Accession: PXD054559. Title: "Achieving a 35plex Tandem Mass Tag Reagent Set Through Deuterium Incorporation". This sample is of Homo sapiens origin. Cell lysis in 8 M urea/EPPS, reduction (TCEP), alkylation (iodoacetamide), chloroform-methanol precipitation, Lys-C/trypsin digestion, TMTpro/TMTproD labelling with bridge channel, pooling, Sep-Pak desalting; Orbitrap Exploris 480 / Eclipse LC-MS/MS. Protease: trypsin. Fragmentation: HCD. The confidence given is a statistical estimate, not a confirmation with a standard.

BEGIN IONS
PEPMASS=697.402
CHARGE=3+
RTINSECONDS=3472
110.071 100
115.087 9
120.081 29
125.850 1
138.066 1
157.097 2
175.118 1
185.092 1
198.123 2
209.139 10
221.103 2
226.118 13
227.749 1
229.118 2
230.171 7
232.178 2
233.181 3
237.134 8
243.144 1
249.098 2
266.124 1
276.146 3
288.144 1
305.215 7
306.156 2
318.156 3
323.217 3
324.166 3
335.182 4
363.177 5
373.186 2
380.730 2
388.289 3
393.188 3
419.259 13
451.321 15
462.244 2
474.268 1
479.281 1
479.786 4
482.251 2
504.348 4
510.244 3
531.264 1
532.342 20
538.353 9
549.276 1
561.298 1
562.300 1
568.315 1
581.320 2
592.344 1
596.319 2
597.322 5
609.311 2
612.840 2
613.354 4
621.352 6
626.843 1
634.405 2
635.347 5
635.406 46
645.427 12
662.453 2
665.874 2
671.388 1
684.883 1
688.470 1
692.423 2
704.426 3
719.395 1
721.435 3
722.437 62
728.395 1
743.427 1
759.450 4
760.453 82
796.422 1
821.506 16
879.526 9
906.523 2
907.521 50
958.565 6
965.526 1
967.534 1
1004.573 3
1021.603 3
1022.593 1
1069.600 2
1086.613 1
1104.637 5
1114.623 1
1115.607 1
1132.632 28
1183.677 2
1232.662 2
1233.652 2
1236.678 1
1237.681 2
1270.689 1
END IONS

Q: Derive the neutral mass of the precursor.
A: Result 2089.184 Da; calc: (m/z − 1.00728) × 3.

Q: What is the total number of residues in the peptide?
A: Number of residues: 13.

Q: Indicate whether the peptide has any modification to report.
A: Yes, a TMTpro tag on the N-terminus and a TMTpro tag on K13.

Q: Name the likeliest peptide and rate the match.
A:
1. [TMTpro]-NILDFPQHVSPSK[TMTpro]	99%

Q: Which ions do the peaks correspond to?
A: 451.321 = y1, 538.353 = y2, 635.406 = y3, 722.437 = y4, 821.506 = y5, 958.565 = y6, 479.786 = y6^2+, 1086.613 = y7, 1183.677 = y8, 592.344 = y8^2+, 665.874 = y9^2+, 419.259 = b1, 532.342 = b2, 645.427 = b3, 760.453 = b4, 907.521 = b5, 1004.573 = b6, 1132.632 = b7, 635.347 = b8^2+, 684.883 = b9^2+, 728.395 = b10^2+, 704.426 = y4-H2O, 1069.600 = y7-NH3, 743.427 = b4-NH3, 1114.623 = b7-H2O, 1115.607 = b7-NH3, 719.395 = b10-H2O^2+, 504.348 = a2, 879.526 = a5, 1104.637 = a7, 157.097 = internal SP-CO, 185.092 = internal SP, 198.123 = internal PQ-CO, 209.139 = internal HV-CO, 226.118 = internal PQ, 229.118 = internal LD, 237.134 = internal HV, 266.124 = internal QH, 306.156 = internal HVS-H2O, 324.166 = internal HVS, 363.177 = internal PQH, 373.186 = internal FPQ, 462.244 = internal PQHV, 510.244 = internal FPQH, 549.276 = internal PQHVS, 110.071 = Imm-H, 120.081 = Imm-F, 305.215 = cleaved tag

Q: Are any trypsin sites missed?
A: Count: 0.

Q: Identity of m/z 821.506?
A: The ion at m/z 821.506 is y5, corresponding to the last 5 residues (VSPSK), charge 1+.

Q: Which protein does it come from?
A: Thimet oligopeptidase (THOP1, P52888), residues 80 to 92.

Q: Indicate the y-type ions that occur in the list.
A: y1, y2, y3, y4, y5, y6, y7, y8 and y9.